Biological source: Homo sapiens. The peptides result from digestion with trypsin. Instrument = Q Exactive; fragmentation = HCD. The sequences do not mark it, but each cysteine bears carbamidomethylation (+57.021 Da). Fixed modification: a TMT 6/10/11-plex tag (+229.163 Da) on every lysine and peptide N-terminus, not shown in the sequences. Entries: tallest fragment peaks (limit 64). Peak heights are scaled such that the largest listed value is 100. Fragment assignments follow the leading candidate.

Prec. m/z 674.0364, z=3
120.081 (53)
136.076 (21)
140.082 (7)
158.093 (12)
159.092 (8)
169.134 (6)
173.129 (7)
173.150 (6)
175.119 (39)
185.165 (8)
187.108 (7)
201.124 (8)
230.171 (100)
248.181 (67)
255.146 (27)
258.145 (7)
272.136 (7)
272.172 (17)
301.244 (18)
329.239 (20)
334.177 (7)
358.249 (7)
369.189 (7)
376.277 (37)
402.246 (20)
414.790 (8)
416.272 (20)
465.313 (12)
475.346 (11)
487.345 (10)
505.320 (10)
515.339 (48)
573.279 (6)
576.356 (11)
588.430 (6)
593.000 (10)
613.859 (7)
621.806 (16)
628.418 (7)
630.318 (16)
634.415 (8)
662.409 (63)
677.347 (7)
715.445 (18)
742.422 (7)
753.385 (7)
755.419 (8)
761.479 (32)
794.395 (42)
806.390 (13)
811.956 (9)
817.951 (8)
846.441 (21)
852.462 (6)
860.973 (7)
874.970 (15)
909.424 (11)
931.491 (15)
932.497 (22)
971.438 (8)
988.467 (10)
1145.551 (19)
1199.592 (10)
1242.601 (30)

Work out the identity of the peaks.
175.119 → y1+
272.172 → y2+
369.189 → y6++
794.395 → y7+
909.424 → y8+
630.318 → y11++
753.385 → y13++
846.441 → y15++
329.239 → b1+
416.272 → b2+
515.339 → b3+
662.409 → b4+
761.479 → b5+
613.859 → b9++
817.951 → b13++
874.970 → b14++
158.093 → y1-NH3+
255.146 → y2-NH3+
573.279 → y5-NH3+
1145.551 → y10-NH3+
1242.601 → y11-NH3+
621.806 → y11-NH3++
301.244 → a1+
487.345 → a3+
634.415 → a4+
187.108 → int. SV
272.136 → int. RD
334.177 → int. SVF
120.081 → Imm-F
230.171 → cleaved tag

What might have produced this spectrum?
1) VSVFVPPRDGFFGNPR, 99%